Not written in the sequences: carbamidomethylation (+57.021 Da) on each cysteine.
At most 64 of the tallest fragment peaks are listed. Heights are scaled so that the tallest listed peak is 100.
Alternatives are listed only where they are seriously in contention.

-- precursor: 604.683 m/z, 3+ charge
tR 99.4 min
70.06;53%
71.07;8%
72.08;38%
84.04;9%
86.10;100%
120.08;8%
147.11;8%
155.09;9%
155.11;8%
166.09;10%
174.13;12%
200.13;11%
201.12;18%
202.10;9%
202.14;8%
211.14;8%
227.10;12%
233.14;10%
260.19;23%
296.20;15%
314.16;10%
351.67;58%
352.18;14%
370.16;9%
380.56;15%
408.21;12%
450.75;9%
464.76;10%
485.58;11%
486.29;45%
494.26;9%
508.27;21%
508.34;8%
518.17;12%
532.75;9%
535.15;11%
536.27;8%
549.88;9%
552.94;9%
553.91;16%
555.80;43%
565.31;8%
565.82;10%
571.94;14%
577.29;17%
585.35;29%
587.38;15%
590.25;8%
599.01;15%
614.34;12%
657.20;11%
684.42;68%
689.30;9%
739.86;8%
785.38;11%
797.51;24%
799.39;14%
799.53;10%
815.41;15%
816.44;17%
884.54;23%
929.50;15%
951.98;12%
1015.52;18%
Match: YRPGMPILSIVVPEIK
P(correct): 99%
PTMs: none
Molecular formula: C85H142N20O21S
Monoisotopic mass: 1811.0379 Da
Intensity explained: 60%
Cleavages seen: 9 of 15
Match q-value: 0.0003
Source protein: Pyruvate kinase (L484_002343, W9RZ26)
Neutral mass: 1811.027 Da
Ions assigned: y1 147.11 | y2 260.19 | y4 486.29 | y5 585.35 | y6 684.42 | y7 797.51 | y8 884.54 | b6^2 351.67 | b7 815.41 | b7^2 408.21 | b8^2 464.76 | b9 1015.52 | b9^2 508.27 | b11^2 614.34 | b10-H2O^2 555.80 | prec-NH3^3 599.01 | int LS 201.12 | int PI 211.14 | int PE 227.10 | Imm-P 70.06 | Imm-V 72.08 | Imm-E-H2O 84.04 | Imm-L/I 86.10

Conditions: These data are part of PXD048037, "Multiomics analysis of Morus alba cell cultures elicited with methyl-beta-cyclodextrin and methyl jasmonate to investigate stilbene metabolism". The sample was sourced from Morus alba. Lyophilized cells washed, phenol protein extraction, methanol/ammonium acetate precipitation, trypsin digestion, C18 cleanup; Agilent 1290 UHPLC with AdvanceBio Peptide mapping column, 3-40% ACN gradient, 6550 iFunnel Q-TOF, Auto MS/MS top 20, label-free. Conditions of this sample: material: suspension culture cells; extract: total protein, phenol extraction, tryptic digest. Proteolytic enzyme: trypsin. How were the spectra acquired? On 6550 iFunnel Q-TOF LC/MS, using CID.